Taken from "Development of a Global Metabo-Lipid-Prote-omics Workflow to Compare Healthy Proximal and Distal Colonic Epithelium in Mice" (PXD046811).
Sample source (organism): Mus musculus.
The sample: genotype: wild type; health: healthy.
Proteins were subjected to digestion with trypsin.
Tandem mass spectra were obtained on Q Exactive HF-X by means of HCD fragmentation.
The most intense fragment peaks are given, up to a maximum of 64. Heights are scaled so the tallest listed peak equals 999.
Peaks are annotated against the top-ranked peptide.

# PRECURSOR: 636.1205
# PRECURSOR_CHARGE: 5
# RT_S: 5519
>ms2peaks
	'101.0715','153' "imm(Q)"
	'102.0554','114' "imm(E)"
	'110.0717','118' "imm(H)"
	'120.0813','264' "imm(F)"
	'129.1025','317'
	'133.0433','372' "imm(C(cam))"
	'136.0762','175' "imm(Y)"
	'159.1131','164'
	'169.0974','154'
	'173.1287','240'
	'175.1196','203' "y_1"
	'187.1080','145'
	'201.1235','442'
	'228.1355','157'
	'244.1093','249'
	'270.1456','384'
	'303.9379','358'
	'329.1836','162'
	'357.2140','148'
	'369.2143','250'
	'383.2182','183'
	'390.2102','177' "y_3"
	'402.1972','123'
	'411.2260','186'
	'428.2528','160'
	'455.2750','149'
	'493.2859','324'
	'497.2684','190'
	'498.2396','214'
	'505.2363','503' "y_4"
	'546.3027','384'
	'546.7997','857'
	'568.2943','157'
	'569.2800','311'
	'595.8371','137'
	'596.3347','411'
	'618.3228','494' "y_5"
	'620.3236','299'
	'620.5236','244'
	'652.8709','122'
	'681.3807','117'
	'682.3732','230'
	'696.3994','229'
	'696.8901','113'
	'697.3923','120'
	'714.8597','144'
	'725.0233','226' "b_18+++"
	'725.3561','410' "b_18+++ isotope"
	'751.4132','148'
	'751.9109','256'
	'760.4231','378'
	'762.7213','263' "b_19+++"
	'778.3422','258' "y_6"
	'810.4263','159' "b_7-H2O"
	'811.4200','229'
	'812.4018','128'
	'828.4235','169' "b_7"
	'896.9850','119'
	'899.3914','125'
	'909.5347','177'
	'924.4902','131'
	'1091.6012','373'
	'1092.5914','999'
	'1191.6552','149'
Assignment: HTTIFEVLPEKADRDQYELLC[Carbamidomethyl]LDNTR (fairly confident, 90%)
Modifications: carbamidomethylation on C21 | Calculated mass: 3175.5608 Da | Precursor error: +1.7 ppm | Explained intensity: 26% | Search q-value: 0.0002 | From protein: Serotransferrin (Tf, Q921I1) | Location: 226-251 | Taxon: Mus musculus | Precursor neutral mass: 3175.566 Da | Order not shown by the fragments: H1-V7, L8-E18, N24-T25
Likely co-fragmented peptide: ISSVQSIVPALEIANAHR [z=3] - b_2 201.12, y_3 383.22, y_5 568.29, y_6 681.38, y_10 1091.60